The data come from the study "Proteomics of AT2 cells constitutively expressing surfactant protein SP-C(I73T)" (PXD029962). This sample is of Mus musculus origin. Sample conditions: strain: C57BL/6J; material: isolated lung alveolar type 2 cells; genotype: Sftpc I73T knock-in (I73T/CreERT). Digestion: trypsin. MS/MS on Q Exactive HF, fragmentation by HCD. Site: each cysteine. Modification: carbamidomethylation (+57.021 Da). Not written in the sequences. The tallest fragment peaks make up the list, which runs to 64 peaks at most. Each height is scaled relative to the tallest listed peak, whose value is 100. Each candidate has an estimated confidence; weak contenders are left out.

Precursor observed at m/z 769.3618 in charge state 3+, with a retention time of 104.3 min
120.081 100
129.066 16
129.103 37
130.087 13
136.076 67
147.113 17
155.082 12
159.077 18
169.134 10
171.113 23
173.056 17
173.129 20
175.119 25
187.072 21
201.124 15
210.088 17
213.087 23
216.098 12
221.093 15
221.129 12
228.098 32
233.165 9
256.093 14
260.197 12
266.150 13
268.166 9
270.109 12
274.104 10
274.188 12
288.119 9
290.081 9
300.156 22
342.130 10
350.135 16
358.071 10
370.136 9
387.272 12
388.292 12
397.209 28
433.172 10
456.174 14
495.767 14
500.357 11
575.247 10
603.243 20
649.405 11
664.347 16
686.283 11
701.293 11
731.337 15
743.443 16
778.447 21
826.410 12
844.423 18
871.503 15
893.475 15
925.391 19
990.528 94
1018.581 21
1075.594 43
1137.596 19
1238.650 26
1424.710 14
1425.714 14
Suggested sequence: DGTGGMSIYGETFPDENFKLK
Posterior probability: 99%
Mods: none
Calculated mass: 2305.0573 Da
Cleavages seen: 12 of 20
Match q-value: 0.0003
From protein: Peptidyl-prolyl cis-trans isomerase C (Ppic, P30412)
Organism: Mus musculus
Explained peaks: 120.081 immonium F; 990.528 y8+; 136.076 immonium Y; 129.103 y1-H2O+; 1238.650 y10+; 778.447 y6+; 603.243 internal PDENF; 1137.596 y9+; 147.113 y1+; 173.056 b2+; 350.135 internal YGE; 731.337 internal PDENFK; 893.475 y7+; 256.093 b3-H2O+; 1425.714 y12+ M+1; 495.767 y8++; 1424.710 y12+; 456.174 internal PDEN; 130.087 y1-NH3+; 388.292 y3+; 270.109 internal GET-H2O; 216.098 internal GTG; 260.197 y2+; 649.405 y5+; 701.293 b8-H2O+; 342.130 internal PDE; 274.104 b3+; 370.136 b5-H2O+; 288.119 internal GET